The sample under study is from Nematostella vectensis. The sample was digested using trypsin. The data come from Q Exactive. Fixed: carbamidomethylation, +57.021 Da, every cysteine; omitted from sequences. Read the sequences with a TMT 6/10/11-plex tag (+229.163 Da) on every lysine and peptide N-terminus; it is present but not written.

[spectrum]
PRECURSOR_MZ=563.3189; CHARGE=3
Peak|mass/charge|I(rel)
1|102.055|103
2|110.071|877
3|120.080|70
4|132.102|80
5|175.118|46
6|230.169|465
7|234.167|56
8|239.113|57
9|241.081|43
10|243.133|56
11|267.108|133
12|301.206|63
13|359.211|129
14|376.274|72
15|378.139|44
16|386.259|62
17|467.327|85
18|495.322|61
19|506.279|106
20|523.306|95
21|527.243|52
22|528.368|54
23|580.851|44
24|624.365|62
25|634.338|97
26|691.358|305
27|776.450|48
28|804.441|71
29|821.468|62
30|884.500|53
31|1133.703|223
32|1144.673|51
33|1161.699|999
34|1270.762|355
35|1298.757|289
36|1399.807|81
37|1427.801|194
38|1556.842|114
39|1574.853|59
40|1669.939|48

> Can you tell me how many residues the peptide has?
10 residues in total.

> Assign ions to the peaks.
- 132.102: y1
- 527.243: y4
- 884.500: y5
- 359.211: b1
- 506.279: b2
- 634.338: b3
- 691.358: b4
- 804.441: b5
- 1161.699: b6
- 1298.757: b7
- 1427.801: b8
- 1556.842: b9
- 243.133: y2-H2O
- 1144.673: b6-NH3
- 776.450: a5
- 1133.703: a6
- 1270.762: a7
- 1399.807: a8
- 239.113: int HE-CO
- 267.108: int HE
- 467.327: int KH-CO
- 495.322: int KH
- 528.368: int GIK
- 624.365: int KHE
- 102.055: Imm-E
- 110.071: Imm-H
- 120.080: Imm-F
- 230.169: intact tag

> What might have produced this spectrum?
EFQGIKHEEL (0.99)